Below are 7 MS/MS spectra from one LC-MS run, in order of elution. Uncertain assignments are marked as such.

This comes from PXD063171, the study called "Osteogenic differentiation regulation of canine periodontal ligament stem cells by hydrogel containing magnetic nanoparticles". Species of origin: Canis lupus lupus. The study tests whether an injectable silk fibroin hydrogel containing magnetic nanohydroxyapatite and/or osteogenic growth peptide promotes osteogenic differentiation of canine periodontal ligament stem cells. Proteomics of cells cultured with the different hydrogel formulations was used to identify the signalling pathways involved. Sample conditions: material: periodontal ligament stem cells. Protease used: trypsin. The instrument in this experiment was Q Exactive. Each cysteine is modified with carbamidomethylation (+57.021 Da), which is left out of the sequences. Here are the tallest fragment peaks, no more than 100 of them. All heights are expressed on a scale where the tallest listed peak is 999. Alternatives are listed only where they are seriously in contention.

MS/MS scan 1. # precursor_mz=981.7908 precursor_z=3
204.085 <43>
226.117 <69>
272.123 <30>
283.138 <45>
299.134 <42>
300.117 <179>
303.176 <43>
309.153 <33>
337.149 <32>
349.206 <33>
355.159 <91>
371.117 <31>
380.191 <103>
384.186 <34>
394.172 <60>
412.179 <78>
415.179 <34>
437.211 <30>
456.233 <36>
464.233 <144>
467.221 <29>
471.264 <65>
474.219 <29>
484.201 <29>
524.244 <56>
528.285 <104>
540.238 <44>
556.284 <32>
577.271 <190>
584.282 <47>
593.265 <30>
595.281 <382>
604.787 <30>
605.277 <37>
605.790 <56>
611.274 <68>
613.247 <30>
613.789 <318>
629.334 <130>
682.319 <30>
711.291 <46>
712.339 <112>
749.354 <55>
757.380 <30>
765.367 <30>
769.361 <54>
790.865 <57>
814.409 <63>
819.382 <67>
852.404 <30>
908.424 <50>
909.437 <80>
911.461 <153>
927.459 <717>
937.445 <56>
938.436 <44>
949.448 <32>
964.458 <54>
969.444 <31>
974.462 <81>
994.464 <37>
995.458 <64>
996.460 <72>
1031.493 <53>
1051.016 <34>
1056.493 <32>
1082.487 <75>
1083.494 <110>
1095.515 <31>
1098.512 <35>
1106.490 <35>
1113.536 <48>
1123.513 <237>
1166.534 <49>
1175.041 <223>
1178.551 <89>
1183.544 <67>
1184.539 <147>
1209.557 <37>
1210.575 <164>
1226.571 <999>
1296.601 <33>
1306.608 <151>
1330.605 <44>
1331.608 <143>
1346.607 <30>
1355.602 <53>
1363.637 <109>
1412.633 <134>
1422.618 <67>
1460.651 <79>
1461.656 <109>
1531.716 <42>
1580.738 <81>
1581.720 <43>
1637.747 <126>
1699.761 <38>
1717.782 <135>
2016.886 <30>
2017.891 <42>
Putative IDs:
* GPPGASGAPGPQGFQGPAGEP[Oxidation]GEP[Oxidation]GQTGPAGAR, 75%
Fragment matches:
mz,ion
303.176,y3
471.264,y5
528.285,y6
629.334,y7
814.409,y9
927.459,y10
464.233,y10^2+
1056.493,y11
1226.571,y13
613.789,y13^2+
1355.602,y14
1412.633,y15
1580.738,y17
790.865,y17^2+
1637.747,y18
819.382,y18^2+
1175.041,y25^2+
1346.607,y30^2+
309.153,b4
380.191,b5
467.221,b6
524.244,b7
595.281,b8
749.354,b10
974.462,b12
1031.493,b13
1178.551,b14
1306.608,b15
1363.637,b16
1531.716,b18
1717.782,b20
2016.886,b23
1095.515,y12-H2O
1209.557,y13-NH3
604.787,y13-H2O^2+
605.277,y13-NH3^2+
1166.534,y25-NH3^2+
577.271,b8-H2O
1699.761,b20-H2O
226.117,PQ internal
283.138,GPQ internal
299.134,P[Oxidation]GQ internal
300.117,GEP[Oxidation] internal
355.159,PAGE internal
384.186,QTGP internal
437.211,PGPQG internal
584.282,PGPQGF internal
2017.891,b23 iso1

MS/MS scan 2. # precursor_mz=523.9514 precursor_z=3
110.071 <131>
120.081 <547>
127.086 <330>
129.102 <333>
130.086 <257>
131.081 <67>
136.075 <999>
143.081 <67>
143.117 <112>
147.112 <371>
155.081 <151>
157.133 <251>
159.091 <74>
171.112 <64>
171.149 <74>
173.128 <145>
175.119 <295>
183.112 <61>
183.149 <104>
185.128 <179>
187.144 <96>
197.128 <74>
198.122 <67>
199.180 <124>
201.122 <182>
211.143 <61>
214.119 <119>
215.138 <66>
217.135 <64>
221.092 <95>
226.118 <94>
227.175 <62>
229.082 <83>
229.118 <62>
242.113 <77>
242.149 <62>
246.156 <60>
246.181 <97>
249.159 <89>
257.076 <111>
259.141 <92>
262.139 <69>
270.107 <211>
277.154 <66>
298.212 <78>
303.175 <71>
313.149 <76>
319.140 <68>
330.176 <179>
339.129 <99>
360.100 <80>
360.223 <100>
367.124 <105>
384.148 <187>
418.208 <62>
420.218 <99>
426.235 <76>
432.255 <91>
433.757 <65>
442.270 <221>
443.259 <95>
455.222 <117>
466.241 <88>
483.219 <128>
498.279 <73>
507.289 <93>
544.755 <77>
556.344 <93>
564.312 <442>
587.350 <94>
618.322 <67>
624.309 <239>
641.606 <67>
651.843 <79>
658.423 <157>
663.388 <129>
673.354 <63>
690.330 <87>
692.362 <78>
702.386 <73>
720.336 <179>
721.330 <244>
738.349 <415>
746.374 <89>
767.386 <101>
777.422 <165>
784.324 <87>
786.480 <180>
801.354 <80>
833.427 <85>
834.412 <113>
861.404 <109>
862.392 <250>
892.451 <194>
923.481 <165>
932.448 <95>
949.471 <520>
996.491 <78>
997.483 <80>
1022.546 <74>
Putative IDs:
* SK[Carbamyl]AILYLNTGYQR, 65%
* [Carbamyl]-SKAILYLNTGYQR, 20%
Fragment matches (first sequence):
mz,ion
175.119,y1
303.175,y2
466.241,y3
262.139,y4^2+
624.309,y5
738.349,y6
259.141,b2
330.176,b3
443.259,b4
556.344,b5
720.336,y6-H2O
721.330,y6-NH3
833.427,y7-H2O
834.412,y7-NH3
996.491,y8-H2O
997.483,y8-NH3
242.113,b2-NH3
313.149,b3-NH3
426.235,b4-NH3
702.386,b6-NH3
298.212,AIL internal
136.075,imm. Y

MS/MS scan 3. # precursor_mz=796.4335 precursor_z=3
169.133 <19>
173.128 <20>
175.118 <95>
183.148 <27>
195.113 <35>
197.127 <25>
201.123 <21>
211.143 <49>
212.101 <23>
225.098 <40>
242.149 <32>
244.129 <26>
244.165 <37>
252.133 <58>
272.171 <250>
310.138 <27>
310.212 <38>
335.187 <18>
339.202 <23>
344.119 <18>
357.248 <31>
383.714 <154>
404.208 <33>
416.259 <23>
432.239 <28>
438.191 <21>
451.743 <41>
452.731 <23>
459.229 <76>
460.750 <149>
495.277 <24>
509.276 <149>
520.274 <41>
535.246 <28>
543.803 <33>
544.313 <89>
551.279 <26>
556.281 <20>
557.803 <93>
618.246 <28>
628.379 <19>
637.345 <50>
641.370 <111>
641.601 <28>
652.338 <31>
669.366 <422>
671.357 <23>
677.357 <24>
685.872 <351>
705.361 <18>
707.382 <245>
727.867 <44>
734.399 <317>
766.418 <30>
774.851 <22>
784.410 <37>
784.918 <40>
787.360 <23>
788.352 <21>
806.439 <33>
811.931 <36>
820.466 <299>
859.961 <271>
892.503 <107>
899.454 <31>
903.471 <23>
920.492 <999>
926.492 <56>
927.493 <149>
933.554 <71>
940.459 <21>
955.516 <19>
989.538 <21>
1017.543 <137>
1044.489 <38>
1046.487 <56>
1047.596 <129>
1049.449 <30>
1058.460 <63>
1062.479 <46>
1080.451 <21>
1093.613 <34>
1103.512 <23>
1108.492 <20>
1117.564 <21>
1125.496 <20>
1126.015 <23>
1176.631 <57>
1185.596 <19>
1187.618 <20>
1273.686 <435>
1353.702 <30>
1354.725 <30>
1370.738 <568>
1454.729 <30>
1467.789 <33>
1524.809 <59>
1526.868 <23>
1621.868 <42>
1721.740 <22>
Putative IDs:
* NSTRPLPPGPPPENIIYQQLR, 99%
Fragment matches:
mz,ion
175.118,y1
416.259,y3
544.313,y4
707.382,y5
820.466,y6
933.554,y7
1047.596,y8
1176.631,y9
1273.686,y10
637.345,y10^2+
1370.738,y11
685.872,y11^2+
1467.789,y12
734.399,y12^2+
1524.809,y13
1621.868,y14
859.961,y15^2+
1093.613,y19^2+
459.229,b4
556.281,b5
669.366,b6
335.187,b6^2+
766.418,b7
383.714,b7^2+
432.239,b8^2+
920.492,b9
460.750,b9^2+
1017.543,b10
509.276,b10^2+
557.803,b11^2+
1454.729,b14
727.867,b14^2+
784.410,b15^2+
1353.702,y11-NH3
677.357,y11-NH3^2+
652.338,b6-NH3
903.471,b9-NH3
451.743,b9-H2O^2+
641.370,a6
892.503,a9
183.148,PL-CO internal
195.113,PP internal
211.143,PL internal
242.149,QL internal
252.133,PPG internal
535.246,PPPEN internal
551.279,PPENI internal
784.918,b15^2+ iso1

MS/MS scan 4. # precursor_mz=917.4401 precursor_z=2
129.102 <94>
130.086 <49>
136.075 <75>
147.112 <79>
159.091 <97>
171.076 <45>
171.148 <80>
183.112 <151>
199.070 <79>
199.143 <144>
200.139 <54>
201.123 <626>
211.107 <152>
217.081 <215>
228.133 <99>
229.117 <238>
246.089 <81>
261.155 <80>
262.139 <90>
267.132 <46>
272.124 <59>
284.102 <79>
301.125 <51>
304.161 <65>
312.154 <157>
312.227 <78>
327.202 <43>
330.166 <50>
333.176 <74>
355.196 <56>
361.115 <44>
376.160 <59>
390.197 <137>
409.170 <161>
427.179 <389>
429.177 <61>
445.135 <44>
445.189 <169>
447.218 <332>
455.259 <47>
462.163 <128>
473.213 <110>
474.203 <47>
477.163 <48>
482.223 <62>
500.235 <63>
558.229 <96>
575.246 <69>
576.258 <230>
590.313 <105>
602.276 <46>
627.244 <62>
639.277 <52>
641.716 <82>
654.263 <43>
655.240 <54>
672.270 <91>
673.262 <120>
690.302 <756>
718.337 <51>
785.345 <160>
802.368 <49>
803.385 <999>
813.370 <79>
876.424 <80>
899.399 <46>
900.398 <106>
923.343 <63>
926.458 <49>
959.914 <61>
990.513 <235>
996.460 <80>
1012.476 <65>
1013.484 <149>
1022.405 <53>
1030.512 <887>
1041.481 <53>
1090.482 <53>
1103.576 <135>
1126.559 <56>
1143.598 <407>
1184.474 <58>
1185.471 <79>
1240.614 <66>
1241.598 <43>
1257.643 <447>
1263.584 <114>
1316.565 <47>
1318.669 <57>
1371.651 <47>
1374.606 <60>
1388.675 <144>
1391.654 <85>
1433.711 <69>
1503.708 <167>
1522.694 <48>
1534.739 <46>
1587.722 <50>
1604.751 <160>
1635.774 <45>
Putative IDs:
* EVTDMNLNIINEGGADK as its M+1 isotope, 99%
Fragment matches:
mz,ion
147.112,y1
262.139,y2
333.176,y3
390.197,y4
447.218,y5
576.258,y6
690.302,y7
803.385,y8
1030.512,y10
1143.598,y11
1257.643,y12
1388.675,y13
1503.708,y14
1604.751,y15
229.117,b2
330.166,b3
445.189,b4
129.102,y1-H2O
130.086,y1-NH3
1013.484,y10-NH3
1240.614,y12-NH3
1371.651,y13-NH3
1587.722,y15-NH3
211.107,b2-H2O
312.154,b3-H2O
427.179,b4-H2O
785.345,b7-H2O
1012.476,b9-H2O
201.123,a2
199.070,TD-H2O internal
200.139,NL-CO internal
217.081,TD internal
228.133,NL internal
246.089,MN internal
361.115,DMN internal
455.259,NLNI internal
462.163,TDMN internal
473.213,MNLN internal
474.203,DMNL internal

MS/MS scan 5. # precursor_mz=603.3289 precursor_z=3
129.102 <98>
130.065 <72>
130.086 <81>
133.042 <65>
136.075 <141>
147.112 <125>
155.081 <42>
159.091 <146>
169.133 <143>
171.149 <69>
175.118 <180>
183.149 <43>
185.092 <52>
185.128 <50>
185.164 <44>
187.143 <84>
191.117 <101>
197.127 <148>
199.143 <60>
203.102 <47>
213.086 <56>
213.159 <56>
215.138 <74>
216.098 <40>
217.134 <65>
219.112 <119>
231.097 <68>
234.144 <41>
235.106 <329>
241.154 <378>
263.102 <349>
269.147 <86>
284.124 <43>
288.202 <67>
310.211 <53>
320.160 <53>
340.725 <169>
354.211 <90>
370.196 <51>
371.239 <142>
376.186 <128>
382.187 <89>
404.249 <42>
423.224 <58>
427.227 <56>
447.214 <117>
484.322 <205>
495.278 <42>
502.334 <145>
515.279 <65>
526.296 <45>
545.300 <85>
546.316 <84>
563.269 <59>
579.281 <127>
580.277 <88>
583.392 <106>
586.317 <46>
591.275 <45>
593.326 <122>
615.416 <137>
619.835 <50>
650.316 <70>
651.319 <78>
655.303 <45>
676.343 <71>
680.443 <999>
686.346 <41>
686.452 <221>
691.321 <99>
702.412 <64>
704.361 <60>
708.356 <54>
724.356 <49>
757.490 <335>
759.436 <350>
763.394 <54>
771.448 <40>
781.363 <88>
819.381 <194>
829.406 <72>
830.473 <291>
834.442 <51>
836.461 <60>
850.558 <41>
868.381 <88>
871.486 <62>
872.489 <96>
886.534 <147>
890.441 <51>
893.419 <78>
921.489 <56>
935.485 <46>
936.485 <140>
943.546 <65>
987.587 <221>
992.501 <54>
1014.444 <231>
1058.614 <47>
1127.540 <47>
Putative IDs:
* MLHLCSSQGLPVLPVR as its M+1 isotope, 99%
Fragment matches:
mz,ion
175.118,y1
371.239,y3
484.322,y4
583.392,y5
680.443,y6
340.725,y6^2+
850.558,y8
382.187,b3
495.278,b4
655.303,b5
1014.444,b9
1127.540,b10
354.211,y3-NH3
217.134,a2
310.211,LPV internal
133.042,imm. C(cam)

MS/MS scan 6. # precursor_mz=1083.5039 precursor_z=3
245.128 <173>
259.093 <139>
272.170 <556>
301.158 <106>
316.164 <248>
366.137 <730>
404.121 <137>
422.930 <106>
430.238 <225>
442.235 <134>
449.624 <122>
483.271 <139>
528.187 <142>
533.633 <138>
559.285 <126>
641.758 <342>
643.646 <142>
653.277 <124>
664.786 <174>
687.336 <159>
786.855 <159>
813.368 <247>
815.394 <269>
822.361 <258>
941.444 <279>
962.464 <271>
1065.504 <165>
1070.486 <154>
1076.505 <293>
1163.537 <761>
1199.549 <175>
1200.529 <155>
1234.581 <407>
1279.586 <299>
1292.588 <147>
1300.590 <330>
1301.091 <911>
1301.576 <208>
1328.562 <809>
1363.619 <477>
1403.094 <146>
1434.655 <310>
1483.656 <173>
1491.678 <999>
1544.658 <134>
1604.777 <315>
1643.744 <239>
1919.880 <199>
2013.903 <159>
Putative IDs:
* QRDQGEAGVEEEPFALGAEASNFQQESAPR as its M+1 isotope, 99%
Fragment matches:
mz,ion
272.170,y2
430.238,y4
559.285,y5
687.336,y6
815.394,y7
962.464,y8
1076.505,y9
1163.537,y10
1234.581,y11
1363.619,y12
1434.655,y13
1491.678,y14
1604.777,y15
941.444,b9
1070.486,b10
1199.549,b11
1328.562,b12
664.786,b12^2+
786.855,b14^2+
1643.744,b15
822.361,b15^2+
2013.903,b19
813.368,b15-H2O^2+
245.128,PF internal
259.093,EE internal
316.164,PFA internal

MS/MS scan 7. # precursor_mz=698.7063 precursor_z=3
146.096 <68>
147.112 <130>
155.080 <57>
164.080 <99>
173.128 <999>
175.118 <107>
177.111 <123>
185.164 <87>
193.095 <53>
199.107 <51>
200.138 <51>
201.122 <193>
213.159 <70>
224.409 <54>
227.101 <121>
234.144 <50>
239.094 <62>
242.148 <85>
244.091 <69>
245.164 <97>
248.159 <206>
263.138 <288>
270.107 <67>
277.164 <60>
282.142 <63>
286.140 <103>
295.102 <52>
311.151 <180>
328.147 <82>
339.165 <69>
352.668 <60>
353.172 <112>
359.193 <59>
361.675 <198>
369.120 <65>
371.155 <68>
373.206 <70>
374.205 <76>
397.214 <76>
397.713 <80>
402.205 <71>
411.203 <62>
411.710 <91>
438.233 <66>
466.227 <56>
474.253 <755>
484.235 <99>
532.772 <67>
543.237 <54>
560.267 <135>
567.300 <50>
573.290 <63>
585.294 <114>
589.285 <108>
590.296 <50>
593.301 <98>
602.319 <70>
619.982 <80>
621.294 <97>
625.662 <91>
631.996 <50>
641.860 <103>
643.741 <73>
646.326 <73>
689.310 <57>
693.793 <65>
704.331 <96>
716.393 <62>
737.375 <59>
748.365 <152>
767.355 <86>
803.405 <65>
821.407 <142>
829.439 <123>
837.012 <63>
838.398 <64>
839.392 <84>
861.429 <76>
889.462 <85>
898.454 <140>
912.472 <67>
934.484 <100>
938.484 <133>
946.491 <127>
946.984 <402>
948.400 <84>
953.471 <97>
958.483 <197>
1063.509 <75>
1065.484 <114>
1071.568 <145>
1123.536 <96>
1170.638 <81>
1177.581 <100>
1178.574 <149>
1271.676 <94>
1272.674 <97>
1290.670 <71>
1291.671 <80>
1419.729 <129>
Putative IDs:
* SLPGDTIHTVIENLQPETK as its M+2 isotope, 99%
Fragment matches:
mz,ion
147.112,y1
248.159,y2
474.253,y4
602.319,y5
829.439,y7
958.483,y8
1071.568,y9
1170.638,y10
1271.676,y11
946.491,y17^2+
201.122,b2
821.407,b8
359.193,y3-H2O
585.294,y5-NH3
889.462,y16-NH3^2+
803.405,b8-H2O
402.205,b8-H2O^2+
737.375,b14-NH3^2+
173.128,a2
270.107,PGD internal
328.147,PET internal
371.155,PGDT internal
484.235,PGDTI internal
621.294,PGDTIH internal
946.984,y17^2+ iso1
1272.674,y11 iso1